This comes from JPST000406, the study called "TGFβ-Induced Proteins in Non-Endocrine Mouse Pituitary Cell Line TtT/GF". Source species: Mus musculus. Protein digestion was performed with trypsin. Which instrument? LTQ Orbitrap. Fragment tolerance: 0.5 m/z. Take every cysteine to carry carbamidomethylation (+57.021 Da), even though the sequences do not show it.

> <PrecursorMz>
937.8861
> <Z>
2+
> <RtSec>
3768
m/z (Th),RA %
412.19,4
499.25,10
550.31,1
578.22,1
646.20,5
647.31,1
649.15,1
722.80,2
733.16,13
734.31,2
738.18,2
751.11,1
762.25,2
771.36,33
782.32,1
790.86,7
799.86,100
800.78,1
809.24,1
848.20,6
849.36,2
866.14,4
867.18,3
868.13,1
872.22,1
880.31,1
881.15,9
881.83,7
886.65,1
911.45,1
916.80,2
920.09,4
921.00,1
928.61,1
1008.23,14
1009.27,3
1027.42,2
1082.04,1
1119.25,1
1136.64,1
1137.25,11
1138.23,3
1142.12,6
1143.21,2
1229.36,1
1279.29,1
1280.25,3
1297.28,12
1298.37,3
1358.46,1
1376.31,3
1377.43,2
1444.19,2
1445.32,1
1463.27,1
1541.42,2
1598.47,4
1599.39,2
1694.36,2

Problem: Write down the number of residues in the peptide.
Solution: Its length is 15 residues.

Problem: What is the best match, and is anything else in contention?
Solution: IYGPFCECDSFSCAR(+6.02) (confidence 99%)

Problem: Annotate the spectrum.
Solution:
412.19  y(3)
499.25  y(4)
646.20  y(5)
733.16  y(6)
848.20  y(7)
1008.23  y(8)
1137.25  y(9)
1297.28  y(10)
771.36  y(12)++
1598.47  y(13)
799.86  y(13)++
881.15  y(14)++
867.18  b(7)
1027.42  b(8)
1142.12  b(9)
1376.31  b(11)
1280.25  y(10)-NH3
790.86  y(13)-H2O++
647.31  y(5) isotope
734.31  y(6) isotope
849.36  y(7) isotope
868.13  b(7) isotope
1138.23  y(9) isotope
1143.21  b(9) isotope
1298.37  y(10) isotope
1377.43  b(11) isotope
1599.39  y(13) isotope

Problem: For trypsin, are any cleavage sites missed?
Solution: No missed cleavages.